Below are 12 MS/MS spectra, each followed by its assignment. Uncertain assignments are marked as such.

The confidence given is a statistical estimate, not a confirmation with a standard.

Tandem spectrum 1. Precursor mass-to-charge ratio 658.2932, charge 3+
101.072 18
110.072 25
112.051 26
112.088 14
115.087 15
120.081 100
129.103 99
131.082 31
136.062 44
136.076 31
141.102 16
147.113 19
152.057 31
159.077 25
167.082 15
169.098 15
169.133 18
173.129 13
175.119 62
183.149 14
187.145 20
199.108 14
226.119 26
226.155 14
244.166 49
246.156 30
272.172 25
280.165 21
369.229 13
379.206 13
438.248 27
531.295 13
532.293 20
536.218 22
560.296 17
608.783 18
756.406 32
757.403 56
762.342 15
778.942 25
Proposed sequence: SAS(+79.97)PTNVDNTFPQYPPR picked at isotope +2 (possible) or SASPTNVDNT(+79.97)FPQYPPR picked at isotope +2 (unlikely) or SASPT(+79.97)NVDNTFPQYPPR picked at isotope +2 (unlikely)
Peak annotations for the first candidate: 101.072 [imm. Q], 112.088 [imm. R-NH3], 120.081 [imm. F], 131.082 [a2], 136.076 [imm. Y], 159.077 [b2], 175.119 [y1], 272.172 [y2], 369.229 [y3], 379.206 [y6++], 532.293 [y4], 560.296 [y9++], 608.783 [y10-H2O++], 757.403 [y6]

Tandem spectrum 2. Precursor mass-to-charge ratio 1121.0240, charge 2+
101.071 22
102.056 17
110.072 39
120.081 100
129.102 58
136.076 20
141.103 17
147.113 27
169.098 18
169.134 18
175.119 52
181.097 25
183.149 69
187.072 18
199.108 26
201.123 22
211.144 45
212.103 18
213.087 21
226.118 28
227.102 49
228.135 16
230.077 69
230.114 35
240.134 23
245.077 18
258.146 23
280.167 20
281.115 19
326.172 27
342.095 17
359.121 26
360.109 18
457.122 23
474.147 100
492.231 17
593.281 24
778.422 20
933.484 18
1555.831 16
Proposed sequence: NDEDIPISAGT(+79.97)ILNITTDEK picked at isotope +2 (possible) or NDEDIPIS(+79.97)AGTILNITTDEK picked at isotope +2 (unlikely)
Peak annotations for the first candidate: 102.056 [imm. E], 129.102 [y1-H2O], 147.113 [y1], 230.077 [b2], 258.146 [y2-H2O], 326.172 [internal DIP], 342.095 [b3-NH3], 359.121 [b3], 457.122 [b4-NH3], 474.147 [b4], 492.231 [y4], 593.281 [y5], 933.484 [y8]

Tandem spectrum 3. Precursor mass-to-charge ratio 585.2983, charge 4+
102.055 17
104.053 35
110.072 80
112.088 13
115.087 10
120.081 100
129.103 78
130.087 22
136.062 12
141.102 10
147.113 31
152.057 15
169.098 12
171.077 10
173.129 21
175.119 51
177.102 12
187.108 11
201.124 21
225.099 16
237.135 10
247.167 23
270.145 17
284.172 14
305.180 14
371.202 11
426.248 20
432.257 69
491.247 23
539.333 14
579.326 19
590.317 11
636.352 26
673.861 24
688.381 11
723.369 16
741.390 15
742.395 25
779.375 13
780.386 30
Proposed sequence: SLS(+79.97)VHVTRPSVGSGIGSGFGSIR picked at isotope +1 (unlikely) or SLSVHVTRPS(+79.97)VGSGIGSGFGSIR picked at isotope +1 (unlikely) or SLSVHVTRPSVGS(+79.97)GIGSGFGSIR picked at isotope +1 (unlikely) or SLSVHVT(+79.97)RPSVGSGIGSGFGSIR picked at isotope +1 (unlikely)
Peak annotations for the first candidate: 110.072 [imm. H], 112.088 [imm. R-NH3], 120.081 [imm. F], 169.098 [internal SV-H2O], 173.129 [a2], 175.119 [y1], 187.108 [internal SV], 201.124 [b2], 237.135 [internal VH], 270.145 [b3-H3PO4], 432.257 [y4], 579.326 [y5], 636.352 [y6], 673.861 [b14-H3PO4++]

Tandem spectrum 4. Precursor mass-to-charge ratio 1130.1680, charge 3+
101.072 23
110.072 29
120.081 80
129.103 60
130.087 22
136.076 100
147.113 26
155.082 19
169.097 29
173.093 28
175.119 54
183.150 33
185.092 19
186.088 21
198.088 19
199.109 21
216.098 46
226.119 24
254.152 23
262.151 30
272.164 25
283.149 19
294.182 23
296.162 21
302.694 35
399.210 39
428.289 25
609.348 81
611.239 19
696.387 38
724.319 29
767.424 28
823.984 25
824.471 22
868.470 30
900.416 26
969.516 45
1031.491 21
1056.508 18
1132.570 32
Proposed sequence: RGS(+79.97)MVINTGYNTNMIDDEYYTTASPIHSR picked at isotope +2 (probable)
Stretches of unproven order: R1-V5, N7-Y19, P25-I26
Peak annotations: 110.072 [imm. H], 136.076 [imm. Y], 155.082 [internal TA-H2O], 173.093 [internal TA], 175.119 [y1], 185.092 [internal SP], 198.088 [internal NT-H2O], 216.098 [internal NT], 262.151 [y2], 283.149 [b3-H3PO4], 399.210 [y3], 609.348 [y5], 611.239 [b5], 696.387 [y6], 724.319 [b6], 767.424 [y7], 868.470 [y8], 969.516 [y9], 1132.570 [y10]

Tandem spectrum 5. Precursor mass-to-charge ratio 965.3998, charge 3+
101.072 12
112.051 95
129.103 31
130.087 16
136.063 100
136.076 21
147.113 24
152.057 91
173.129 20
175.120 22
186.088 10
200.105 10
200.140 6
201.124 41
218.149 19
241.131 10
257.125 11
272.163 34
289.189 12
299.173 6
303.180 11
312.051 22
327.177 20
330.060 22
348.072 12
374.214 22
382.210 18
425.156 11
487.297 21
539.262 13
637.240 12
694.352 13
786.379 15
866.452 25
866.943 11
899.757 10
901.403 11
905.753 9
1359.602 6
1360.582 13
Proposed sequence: TRS(+79.97)PDYQQQYESTRS(+79.97)PDYQNAAK picked at isotope +1 (possible) or TRS(+79.97)PDYQQQYES(+79.97)TRSPDYQNAAK picked at isotope +1 (unlikely) or TRS(+79.97)PDYQQQY(+79.97)ESTRSPDYQNAAK picked at isotope +1 (unlikely) or TRS(+79.97)PDYQQQYEST(+79.97)RSPDYQNAAK picked at isotope +1 (unlikely)
Peak annotations for the first candidate: 101.072 [imm. Q], 129.103 [y1-H2O], 130.087 [y1-NH3], 136.076 [imm. Y], 147.113 [y1], 200.140 [y2-H2O], 201.124 [y2-NH3], 218.149 [y2], 241.131 [b2-NH3], 257.125 [internal NAA], 272.163 [y3-NH3], 289.189 [y3], 327.177 [b3-H3PO4], 425.156 [b3], 539.262 [b5-H3PO4], 637.240 [b5], 694.352 [y6]

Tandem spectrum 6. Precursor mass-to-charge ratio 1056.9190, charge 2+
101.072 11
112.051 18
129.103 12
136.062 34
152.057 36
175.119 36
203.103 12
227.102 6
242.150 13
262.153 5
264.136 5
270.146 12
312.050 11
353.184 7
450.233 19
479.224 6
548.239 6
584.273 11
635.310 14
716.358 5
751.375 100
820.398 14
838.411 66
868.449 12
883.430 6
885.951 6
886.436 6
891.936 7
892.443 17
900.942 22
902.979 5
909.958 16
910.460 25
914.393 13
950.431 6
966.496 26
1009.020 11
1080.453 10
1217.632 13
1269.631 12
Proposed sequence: S(+79.97)SLT(+79.97)SGSSS(+79.97)IKSPGFSTSR (unlikely) or SS(+79.97)LT(+79.97)SGSSS(+79.97)IKSPGFSTSR (unlikely) or S(+79.97)SLT(+79.97)SGSS(+79.97)SIKSPGFSTSR (unlikely) or SS(+79.97)LT(+79.97)SGSS(+79.97)SIKSPGFSTSR (unlikely)
Peak annotations for the first candidate: 175.119 [y1], 262.153 [y2], 270.146 [b3-H3PO4], 450.233 [y4], 751.375 [y7], 820.398 [y8-H2O], 838.411 [y8], 966.496 [y9]

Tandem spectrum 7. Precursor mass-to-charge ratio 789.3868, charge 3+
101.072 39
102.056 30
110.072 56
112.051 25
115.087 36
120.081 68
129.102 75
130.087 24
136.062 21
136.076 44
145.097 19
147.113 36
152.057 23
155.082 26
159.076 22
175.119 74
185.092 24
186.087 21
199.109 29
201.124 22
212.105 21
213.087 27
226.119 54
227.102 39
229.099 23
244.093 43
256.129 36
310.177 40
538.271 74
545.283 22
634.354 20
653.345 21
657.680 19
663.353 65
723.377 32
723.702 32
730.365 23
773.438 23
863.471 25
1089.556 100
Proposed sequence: GHKS(+79.97)PTSSTLTVPETQSSALTR picked at isotope +1 (unlikely) or GHKSPTSSTLT(+79.97)VPETQSSALTR picked at isotope +1 (unlikely) or GHKSPTS(+79.97)STLTVPETQSSALTR picked at isotope +1 (unlikely) or GHKSPTSS(+79.97)TLTVPETQSSALTR picked at isotope +1 (unlikely)
Peak annotations for the first candidate: 101.072 [imm. Q], 102.056 [imm. E], 110.072 [imm. H], 175.119 [y1], 545.283 [y10++], 634.354 [y6], 1089.556 [y10]

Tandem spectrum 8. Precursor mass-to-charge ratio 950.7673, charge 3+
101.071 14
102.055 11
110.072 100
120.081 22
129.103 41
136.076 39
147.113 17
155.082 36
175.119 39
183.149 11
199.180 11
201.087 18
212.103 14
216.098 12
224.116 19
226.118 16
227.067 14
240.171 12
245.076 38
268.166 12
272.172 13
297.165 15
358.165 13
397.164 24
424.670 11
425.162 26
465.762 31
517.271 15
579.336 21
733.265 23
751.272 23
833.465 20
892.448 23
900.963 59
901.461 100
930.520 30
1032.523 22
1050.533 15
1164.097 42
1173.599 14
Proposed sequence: RDSGVS(+79.97)S(+79.97)PPISTPGISTPGTESPHGLR picked at isotope +1 (unlikely) or RDS(+79.97)GVSS(+79.97)PPISTPGISTPGTESPHGLR picked at isotope +1 (unlikely)
Peak annotations for the first candidate: 102.055 [imm. E], 110.072 [imm. H], 175.119 [y1], 268.166 [internal PGI], 424.670 [b8-H3PO4++], 579.336 [y5], 751.272 [b7-H3PO4], 1032.523 [y10-H2O], 1050.533 [y10]

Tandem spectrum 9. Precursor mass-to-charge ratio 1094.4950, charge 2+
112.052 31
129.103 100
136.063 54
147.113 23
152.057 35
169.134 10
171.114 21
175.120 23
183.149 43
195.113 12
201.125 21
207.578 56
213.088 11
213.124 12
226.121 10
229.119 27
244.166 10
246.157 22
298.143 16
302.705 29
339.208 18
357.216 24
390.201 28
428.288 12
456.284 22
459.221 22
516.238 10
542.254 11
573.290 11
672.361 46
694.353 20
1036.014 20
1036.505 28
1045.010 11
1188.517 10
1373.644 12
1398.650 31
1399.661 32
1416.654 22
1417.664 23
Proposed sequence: KVEVSEPLSGSESAGATS(+79.97)GGEK picked at isotope +2 (likely) or KVEVSEPLSGSES(+79.97)AGATSGGEK picked at isotope +2 (unlikely) or KVEVSEPLSGS(+79.97)ESAGATSGGEK picked at isotope +2 (unlikely)
Peak annotations for the first candidate: 129.103 [y1-H2O], 147.113 [y1], 339.208 [b3-H2O], 357.216 [b3], 390.201 [y4], 428.288 [a4], 456.284 [b4], 459.221 [y5-H3PO4], 672.361 [b6]

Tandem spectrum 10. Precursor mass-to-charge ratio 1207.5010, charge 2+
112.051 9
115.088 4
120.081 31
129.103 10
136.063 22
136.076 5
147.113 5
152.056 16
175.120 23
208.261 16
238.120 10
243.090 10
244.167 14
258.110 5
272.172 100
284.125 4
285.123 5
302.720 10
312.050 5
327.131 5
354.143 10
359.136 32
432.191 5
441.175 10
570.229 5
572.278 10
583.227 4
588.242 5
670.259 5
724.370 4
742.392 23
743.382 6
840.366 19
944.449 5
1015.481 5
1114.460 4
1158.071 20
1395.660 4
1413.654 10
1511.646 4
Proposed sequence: SSTGGSFYDPTAEASN(+0.98)GISGS(+79.97)SPR picked at isotope +1 (probable)
Stretches of unproven order: S1-D9, P10-N16, G17-I18, G20-S22
Peak annotations: 120.081 [imm. F], 136.076 [imm. Y], 175.120 [y1], 258.110 [b3-H2O], 272.172 [y2], 572.278 [y6-H3PO4], 583.227 [y5], 670.259 [y6], 742.392 [y8-H3PO4], 840.366 [y8], 944.449 [y10-H3PO4], 1015.481 [y11-H3PO4], 1511.646 [y15]

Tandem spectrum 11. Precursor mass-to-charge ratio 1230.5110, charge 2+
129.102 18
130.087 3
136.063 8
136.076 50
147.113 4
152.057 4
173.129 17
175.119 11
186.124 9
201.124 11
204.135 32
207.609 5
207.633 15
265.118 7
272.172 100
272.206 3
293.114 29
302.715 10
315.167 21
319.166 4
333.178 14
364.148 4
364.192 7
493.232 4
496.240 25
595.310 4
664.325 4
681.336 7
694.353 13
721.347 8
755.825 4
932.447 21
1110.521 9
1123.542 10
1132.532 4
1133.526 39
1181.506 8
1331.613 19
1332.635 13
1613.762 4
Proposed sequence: SLYEASPGGERTT(+79.97)PNGS(+79.97)VYEGK picked at isotope +1 (likely) or SLYEAS(+79.97)PGGERTTPNGS(+79.97)VYEGK picked at isotope +1 (unlikely) or SLYEASPGGERT(+79.97)TPNGS(+79.97)VYEGK picked at isotope +1 (unlikely)
Peak annotations for the first candidate: 129.102 [y1-H2O], 130.087 [y1-NH3], 136.076 [imm. Y], 147.113 [y1], 173.129 [a2], 186.124 [y2-H2O], 201.124 [b2], 204.135 [y2], 265.118 [internal YE-CO], 293.114 [internal YE], 315.167 [y3-H2O], 333.178 [y3], 364.192 [b3], 493.232 [b4], 496.240 [y4], 595.310 [y5], 721.347 [y7-H3PO4], 932.447 [y9-H3PO4]

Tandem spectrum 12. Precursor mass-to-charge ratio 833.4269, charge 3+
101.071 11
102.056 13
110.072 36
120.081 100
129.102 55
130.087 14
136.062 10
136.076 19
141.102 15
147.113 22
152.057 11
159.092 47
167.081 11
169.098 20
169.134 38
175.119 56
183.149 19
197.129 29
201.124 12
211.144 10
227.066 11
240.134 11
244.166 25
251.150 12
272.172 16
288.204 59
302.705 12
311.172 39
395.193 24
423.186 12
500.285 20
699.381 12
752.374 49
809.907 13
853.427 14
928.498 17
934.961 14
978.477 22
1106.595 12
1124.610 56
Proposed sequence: HLGFDS(+79.97)IPVNVIPVTQAQPVER picked at isotope +2 (probable) or HLGFDS(+79.97)IPVN(+0.98)VIPVTQAQPVER picked at isotope +1 (unlikely)
Stretches of unproven order: H1-L2, G3-I12, P13-V14, T15-Q16, P19-E21
Peak annotations for the first candidate: 101.071 [imm. Q], 102.056 [imm. E], 110.072 [imm. H], 120.081 [imm. F], 175.119 [y1], 251.150 [b2], 311.172 [internal PVN], 500.285 [y4], 699.381 [y6], 752.374 [b7-H3PO4], 928.498 [y8], 934.961 [b17++], 1106.595 [y10-H2O], 1124.610 [y10]

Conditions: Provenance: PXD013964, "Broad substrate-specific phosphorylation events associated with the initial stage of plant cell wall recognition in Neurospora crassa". Source organism: Neurospora crassa. Cleavage enzyme: trypsin. Data acquired on Q Exactive.